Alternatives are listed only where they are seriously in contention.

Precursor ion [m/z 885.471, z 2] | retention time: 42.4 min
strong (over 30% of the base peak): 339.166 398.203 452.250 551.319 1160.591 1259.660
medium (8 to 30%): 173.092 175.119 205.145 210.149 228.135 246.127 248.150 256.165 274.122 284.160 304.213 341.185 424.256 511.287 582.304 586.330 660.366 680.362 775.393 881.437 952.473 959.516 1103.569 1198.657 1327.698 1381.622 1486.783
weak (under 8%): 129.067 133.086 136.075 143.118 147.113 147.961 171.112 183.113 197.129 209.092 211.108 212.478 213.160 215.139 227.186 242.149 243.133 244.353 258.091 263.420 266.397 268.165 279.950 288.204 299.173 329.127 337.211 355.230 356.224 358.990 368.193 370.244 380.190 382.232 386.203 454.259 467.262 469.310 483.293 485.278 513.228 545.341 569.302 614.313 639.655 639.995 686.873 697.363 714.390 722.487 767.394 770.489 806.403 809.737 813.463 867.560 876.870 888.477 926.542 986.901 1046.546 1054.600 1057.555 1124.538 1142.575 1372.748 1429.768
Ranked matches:
  [Acetyl]-AGIGGLVGGSALDDELKR [99%]
Mods: acetylation on the N-terminus | Chemical formula: C75H128N22O27 | Calculated mass: 1768.9319 Da | Share of listed intensity explained: 41% | Backbone bonds with an ion: 13 of 17
What each peak is:
  175.119 y1
  228.135 int(GIG)
  256.165 a3
  284.160 b3
  341.185 b4
  380.190 b5-H2O
  398.203 b5
  483.293 a6
  511.287 b6
  545.341 y4
  660.366 y5
  686.873 y13++
  775.393 y6
  888.477 y7
  959.516 y8
  1046.546 y9
  1103.569 y10
  1142.575 y11-H2O
  1160.591 y11
  1259.660 y12
  1372.748 y13
  1429.768 y14
  1486.783 y15

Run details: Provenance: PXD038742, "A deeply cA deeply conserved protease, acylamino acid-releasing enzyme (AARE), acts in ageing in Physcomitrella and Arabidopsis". Experimental condition: organism: Physcomitrella patens. The proteins were cleaved with trypsin. The data come from Q Exactive.